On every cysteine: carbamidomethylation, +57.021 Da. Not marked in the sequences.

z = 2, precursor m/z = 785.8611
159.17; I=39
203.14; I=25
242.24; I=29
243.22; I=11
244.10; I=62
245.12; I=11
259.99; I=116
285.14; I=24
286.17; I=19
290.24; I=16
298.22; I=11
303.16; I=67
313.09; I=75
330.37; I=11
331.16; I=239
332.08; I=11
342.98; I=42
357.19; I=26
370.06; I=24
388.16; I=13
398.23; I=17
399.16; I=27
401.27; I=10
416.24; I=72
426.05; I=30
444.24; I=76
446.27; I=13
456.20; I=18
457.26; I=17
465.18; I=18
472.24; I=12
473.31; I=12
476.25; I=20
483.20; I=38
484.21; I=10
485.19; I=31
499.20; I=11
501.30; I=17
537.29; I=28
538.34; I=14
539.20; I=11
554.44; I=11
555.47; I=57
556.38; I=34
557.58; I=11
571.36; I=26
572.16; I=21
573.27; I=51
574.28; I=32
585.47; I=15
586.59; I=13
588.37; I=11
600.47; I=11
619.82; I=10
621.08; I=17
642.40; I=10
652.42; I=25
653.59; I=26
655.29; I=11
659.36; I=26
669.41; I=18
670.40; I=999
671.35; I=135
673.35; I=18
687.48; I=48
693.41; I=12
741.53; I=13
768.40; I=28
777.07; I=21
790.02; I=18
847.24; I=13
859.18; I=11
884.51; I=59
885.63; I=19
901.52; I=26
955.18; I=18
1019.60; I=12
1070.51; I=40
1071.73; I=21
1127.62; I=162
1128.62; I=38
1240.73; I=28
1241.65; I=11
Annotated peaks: 573.27 -> y5, 670.40 -> y6 +P, 884.51 -> y8 +VD, 1070.51 -> y9 +W, 1127.62 -> y10 +G, 1240.73 -> y11 +I, 203.14 -> b2 +SD, 259.99 -> b3 +G, 331.16 -> b4 +A, 444.24 -> b5 +I, 687.48 -> b7 +GW, 901.52 -> b9 +VD, 652.42 -> y6-H2O, 242.24 -> b3-H2O, 313.09 -> b4-H2O, 483.20 -> b6-H2O, 303.16 -> a4, 416.24 -> a5, 659.36 -> a7, 777.07 -> precursor-H2O^2, 159.17 -> W immonium, 484.21 -> b6-H2O M+1, 671.35 -> y6 M+1, 885.63 -> y8 M+1, 1128.62 -> y10 M+1, 1241.65 -> y11 M+1
Likeliest peptide: SDGAIGWVDPPGERD 0.99
Elemental formula: C67H99N19O25; Calculated mass: 1569.7059 Da; Explained intensity: 69%; Bonds covered: 8 of 14

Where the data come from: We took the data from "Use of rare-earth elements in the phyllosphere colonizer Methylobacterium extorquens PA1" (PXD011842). Organism of origin: Methylorubrum extorquens PA1. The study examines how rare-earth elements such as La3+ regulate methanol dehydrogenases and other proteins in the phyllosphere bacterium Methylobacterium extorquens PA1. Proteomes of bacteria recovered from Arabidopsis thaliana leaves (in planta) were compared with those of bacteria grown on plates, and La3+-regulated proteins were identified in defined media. Experimental condition: strain: PA1; material: bacterial cells. The peptides come from proteins digested with trypsin. Spectra were acquired by HCD fragmentation; the instrument was Orbitrap Fusion. Low-resolution MS/MS; allow 0.5 m/z on fragment masses.